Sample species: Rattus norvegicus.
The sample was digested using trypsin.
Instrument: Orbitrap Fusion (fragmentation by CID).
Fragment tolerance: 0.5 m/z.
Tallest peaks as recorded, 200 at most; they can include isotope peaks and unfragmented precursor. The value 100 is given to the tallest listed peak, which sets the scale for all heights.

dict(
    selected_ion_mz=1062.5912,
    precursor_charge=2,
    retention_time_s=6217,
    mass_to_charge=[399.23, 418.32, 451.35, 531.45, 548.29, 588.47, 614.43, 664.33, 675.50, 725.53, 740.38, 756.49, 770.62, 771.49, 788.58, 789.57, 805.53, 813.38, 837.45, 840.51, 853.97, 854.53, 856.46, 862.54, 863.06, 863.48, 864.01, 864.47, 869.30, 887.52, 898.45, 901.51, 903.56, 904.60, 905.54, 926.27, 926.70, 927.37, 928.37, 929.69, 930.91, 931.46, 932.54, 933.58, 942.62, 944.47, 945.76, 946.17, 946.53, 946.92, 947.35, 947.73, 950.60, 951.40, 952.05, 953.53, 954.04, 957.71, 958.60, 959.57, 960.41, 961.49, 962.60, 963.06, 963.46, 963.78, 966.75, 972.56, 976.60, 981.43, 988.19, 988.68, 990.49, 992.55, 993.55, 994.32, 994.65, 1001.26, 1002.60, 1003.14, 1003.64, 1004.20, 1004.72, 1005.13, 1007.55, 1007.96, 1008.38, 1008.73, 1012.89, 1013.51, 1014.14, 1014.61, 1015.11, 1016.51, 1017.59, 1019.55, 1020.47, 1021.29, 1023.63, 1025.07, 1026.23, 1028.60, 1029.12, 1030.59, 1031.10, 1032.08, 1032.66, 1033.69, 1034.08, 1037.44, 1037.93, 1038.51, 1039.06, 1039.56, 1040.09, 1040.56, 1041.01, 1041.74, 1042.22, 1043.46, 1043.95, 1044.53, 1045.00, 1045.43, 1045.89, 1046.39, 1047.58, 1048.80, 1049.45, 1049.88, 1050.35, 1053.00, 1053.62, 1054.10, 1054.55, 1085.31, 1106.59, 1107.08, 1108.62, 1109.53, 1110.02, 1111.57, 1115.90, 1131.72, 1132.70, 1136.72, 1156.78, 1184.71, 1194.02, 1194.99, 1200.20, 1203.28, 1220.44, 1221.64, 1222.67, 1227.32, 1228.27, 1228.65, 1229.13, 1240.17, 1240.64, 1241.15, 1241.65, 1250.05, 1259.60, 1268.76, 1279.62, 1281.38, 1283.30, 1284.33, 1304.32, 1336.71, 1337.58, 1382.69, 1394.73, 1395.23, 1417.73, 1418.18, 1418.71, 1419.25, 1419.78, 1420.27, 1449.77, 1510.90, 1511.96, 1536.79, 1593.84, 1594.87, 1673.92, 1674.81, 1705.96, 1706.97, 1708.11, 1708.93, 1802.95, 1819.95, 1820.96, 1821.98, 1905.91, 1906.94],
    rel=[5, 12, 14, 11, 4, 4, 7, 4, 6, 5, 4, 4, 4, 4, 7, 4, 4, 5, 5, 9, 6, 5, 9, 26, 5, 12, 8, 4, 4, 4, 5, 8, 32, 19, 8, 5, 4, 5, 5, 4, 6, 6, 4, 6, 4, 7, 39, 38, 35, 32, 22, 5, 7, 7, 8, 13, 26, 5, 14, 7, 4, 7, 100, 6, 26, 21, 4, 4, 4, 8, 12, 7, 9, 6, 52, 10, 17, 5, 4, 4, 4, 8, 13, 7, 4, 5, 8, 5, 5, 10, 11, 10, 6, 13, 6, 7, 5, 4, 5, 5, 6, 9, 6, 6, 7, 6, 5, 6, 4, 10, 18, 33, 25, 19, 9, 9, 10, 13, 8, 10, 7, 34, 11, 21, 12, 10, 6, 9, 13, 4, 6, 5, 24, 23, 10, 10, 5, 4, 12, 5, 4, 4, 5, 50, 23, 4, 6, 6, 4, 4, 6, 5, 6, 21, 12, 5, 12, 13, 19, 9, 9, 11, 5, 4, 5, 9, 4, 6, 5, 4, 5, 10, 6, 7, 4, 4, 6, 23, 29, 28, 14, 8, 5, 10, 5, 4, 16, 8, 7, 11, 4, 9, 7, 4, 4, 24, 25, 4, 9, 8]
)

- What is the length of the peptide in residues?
  Residues: 13.

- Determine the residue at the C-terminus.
  Lysine, i.e. K.

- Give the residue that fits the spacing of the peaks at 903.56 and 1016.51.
  That is a gap of 112.95, so it matches leucine or isoleucine (L/I) (residue mass 113.08).

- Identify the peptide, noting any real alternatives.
  1. [+304.2054]-LLGSLDIDHNQYK[+304.2054] (prob. 0.99)

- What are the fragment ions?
  b1 418.32, y1 451.35, b2 531.45, b3 588.47, y2 614.43, b4 675.50, b5-H2O 770.62, b5 788.58, b5 13C 789.57, y4 856.46, b6 903.56, b6 13C 904.60, y5 993.55, b7 1016.51, b7 13C 1017.59, parent-H2O 2+ 1053.62, y6 1108.62, y6 13C 1109.53, b8 1131.72, b8 13C 1132.70, y7 1221.64, y7 13C 1222.67, b9 1268.76, y8 1336.71, y8 13C 1337.58, b10 1382.69, y9 1449.77, b11 1510.90, b11 13C 1511.96, y10 1536.79, y11 1593.84, y11 13C 1594.87, b12 1673.92, y12 1706.97, y12 13C 1708.11

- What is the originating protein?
  Myosin-6 (Myh6, P02563), residues 746 to 758 (not unique: other genes encoding it, 2).